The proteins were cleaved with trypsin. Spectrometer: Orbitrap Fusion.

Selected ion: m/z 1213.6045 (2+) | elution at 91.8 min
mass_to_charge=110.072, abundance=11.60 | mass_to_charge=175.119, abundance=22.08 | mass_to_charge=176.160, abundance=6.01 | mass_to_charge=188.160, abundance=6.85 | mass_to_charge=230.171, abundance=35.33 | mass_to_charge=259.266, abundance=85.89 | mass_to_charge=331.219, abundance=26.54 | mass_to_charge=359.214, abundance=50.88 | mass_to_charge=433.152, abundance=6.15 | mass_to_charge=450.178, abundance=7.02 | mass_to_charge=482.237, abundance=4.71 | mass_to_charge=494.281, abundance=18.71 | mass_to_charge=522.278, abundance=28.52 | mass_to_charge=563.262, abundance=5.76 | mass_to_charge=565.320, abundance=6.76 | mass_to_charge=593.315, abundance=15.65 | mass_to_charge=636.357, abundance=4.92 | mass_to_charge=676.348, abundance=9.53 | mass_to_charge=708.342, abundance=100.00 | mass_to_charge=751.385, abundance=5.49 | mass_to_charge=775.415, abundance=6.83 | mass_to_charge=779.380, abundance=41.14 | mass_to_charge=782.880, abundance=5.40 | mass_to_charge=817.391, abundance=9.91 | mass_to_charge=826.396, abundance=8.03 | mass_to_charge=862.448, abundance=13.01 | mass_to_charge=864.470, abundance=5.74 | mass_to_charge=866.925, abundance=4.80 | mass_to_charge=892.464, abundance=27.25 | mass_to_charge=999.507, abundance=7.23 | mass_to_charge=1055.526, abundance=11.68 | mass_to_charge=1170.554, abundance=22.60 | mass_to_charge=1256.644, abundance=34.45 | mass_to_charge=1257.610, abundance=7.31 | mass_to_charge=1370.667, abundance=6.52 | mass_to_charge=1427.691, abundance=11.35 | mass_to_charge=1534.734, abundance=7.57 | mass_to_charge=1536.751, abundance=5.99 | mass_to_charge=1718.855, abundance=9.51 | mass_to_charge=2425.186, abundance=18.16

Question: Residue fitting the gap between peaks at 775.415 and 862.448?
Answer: Between the peaks lies a gap of 87.033, matching serine (S), for which the residue mass is 87.032.

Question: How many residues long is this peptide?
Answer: A total of 19 residues.

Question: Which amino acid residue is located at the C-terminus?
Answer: Arginine, i.e. R.

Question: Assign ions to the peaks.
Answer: y1 at 175.12; y3 at 450.18; y4 at 563.26; y5 at 676.35; y6 at 775.42; y7 at 862.45; y8 at 999.51; y11 at 1256.64; y13 at 1534.73; y15 at 1718.86; b1 at 359.21; b2 at 522.28; b3 at 593.32; b4 at 708.34; b5 at 779.38; b6 at 892.46; b7 at 1055.53; b8 at 1170.55; b10 at 1370.67; b11 at 1427.69; b12 2+ at 782.88; b13 2+ at 826.40; y3-NH3 at 433.15; b13-H2O 2+ at 817.39; b14-H2O 2+ at 866.93; a1 at 331.22; a2 at 494.28; a3 at 565.32; a5 at 751.39; a6 at 864.47; immonium H at 110.07; tag ion at 230.17

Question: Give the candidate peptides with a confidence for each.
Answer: (+229.16)-EYADALYDSLGHSVLIC(+57.02)DR
Assignment confidence: 0.90

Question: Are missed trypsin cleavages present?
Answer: Count: 0.

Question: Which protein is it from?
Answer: Stage V sporulation protein T (spoVT, P37554), residues 61 to 79.

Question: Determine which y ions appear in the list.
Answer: y1, y3, y4, y5, y6, y7, y8, y11, y13 and y15.